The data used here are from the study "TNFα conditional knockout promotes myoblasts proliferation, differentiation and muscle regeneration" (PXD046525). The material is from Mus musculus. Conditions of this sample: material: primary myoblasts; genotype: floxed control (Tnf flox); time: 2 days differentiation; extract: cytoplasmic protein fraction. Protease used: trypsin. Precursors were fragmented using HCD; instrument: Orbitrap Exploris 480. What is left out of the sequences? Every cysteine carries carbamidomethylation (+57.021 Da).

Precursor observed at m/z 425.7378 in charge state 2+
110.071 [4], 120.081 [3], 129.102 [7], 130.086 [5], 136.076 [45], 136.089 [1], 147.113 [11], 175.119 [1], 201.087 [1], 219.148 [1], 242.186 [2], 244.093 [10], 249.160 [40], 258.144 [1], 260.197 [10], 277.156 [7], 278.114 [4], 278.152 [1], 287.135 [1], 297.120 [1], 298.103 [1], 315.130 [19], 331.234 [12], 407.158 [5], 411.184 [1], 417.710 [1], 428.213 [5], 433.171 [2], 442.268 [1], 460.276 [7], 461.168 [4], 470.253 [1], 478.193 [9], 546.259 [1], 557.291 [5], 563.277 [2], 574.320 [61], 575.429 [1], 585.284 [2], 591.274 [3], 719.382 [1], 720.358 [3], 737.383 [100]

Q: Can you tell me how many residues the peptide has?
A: Residue count: 7.

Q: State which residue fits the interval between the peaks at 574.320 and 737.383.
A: The match is tyrosine (Y): gap 163.063, residue mass 163.063.

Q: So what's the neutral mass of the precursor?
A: Take the m/z, subtract 1.00728, multiply what remains by 2, and you get 849.461 Da.

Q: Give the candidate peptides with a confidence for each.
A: IYNEALK
Match confidence: confident, 99%

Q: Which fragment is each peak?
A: 737.383 y6 | 574.320 y5 | 136.076 imm(Y) | 249.160 a2 | 315.130 internal-NEA | 331.234 y3 | 147.113 y1 | 260.197 y2 | 244.093 internal-NE | 478.193 internal-YNEA | 460.276 y4 | 129.102 y1-H2O | 277.156 b2 | 407.158 internal-YNE | 557.291 y5-NH3 | 130.086 y1-NH3 | 428.213 internal-NEAL | 278.114 internal-YN | 720.358 y6-NH3 | 591.274 b5 | 242.186 y2-H2O | 201.087 internal-EA | 442.268 y4-H2O | 297.120 internal-NEA-H2O

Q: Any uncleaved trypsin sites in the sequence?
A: No missed sites.

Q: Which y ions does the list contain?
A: y1, y2, y3, y4, y5 and y6.

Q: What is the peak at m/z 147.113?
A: The ion at m/z 147.113 is y1, corresponding to the last residue (K), charge 1+.